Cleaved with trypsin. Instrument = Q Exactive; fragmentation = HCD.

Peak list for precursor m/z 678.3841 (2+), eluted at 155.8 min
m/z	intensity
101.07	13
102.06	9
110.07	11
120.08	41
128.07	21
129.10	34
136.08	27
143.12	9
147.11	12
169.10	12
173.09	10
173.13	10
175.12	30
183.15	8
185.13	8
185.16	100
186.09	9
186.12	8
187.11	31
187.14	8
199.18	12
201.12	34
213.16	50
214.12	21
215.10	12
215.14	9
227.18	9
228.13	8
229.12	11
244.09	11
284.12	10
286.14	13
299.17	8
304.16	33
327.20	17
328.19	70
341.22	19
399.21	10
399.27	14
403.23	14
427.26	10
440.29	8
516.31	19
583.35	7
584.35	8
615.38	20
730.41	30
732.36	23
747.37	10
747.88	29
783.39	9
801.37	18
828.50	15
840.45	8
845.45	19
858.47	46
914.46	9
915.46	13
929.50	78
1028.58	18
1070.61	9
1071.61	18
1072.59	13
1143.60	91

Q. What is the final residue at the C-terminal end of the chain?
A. Glutamate (E).

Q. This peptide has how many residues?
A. The peptide is 12 residues long.

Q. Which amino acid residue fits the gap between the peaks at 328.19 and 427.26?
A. Delta = 99.07; match: valine (V) (residue mass 99.07).

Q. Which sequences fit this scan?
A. LVDVAQDVIVRE
Confidence in the match: high, 99%
Runners-up: none

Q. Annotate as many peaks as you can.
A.
| m/z | ion |
|---|---|
| 101.07 | imm. Q |
| 102.06 | imm. E |
| 185.16 | a2 |
| 187.11 | internal-VD-CO |
| 213.16 | b2 |
| 215.10 | internal-VD |
| 244.09 | internal-QD |
| 286.14 | internal-DVA |
| 299.17 | internal-VAQ |
| 304.16 | y2 |
| 328.19 | b3 |
| 403.23 | y3 |
| 427.26 | b4 |
| 516.31 | y4 |
| 615.38 | y5 |
| 730.41 | y6 |
| 840.45 | b8 |
| 858.47 | y7 |
| 929.50 | y8 |
| 1028.58 | y9 |
| 1143.60 | y10 |

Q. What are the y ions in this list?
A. y2, y3, y4, y5, y6, y7, y8, y9 and y10.

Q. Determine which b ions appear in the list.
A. b2, b3, b4 and b8.

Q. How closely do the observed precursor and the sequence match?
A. The theoretical m/z is 678.3801, which gives an error of +5.9 ppm.

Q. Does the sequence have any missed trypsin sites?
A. n = 1; after R11.